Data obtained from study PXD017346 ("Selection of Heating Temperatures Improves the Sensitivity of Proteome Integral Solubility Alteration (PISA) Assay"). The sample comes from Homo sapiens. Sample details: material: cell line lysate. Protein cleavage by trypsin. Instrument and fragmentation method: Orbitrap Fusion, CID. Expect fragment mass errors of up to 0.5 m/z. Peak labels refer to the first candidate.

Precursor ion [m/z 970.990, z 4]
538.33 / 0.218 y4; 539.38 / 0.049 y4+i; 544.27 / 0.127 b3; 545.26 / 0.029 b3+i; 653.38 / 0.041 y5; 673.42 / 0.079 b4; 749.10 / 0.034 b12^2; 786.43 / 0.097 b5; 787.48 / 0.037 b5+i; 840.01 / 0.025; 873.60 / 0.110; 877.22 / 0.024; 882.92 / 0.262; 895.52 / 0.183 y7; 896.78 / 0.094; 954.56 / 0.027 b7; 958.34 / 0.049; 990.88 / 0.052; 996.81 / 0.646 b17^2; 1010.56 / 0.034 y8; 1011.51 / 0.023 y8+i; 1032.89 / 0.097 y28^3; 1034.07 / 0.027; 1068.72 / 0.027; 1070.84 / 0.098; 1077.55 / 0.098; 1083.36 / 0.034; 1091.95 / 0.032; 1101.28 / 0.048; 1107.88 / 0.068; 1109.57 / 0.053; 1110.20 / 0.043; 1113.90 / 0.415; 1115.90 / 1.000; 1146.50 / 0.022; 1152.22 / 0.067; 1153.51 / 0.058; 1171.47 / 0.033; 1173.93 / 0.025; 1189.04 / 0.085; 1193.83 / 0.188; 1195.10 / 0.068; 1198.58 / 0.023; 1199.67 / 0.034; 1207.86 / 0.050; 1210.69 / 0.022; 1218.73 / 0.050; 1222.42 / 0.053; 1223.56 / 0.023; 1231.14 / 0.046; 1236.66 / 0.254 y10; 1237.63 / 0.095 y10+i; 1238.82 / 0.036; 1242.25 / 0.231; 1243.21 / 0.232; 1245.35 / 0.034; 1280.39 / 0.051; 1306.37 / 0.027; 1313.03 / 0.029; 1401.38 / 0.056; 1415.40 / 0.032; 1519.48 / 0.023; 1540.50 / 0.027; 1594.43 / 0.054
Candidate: (tmt)-AQDEIPALSVSRPQTGLSFLGPEPEDLEDLYSR and a sodium ion in place of a proton (+21.982 Da), position not fixed by the fragments
Confidence: 40%
Runners-up: other, 60%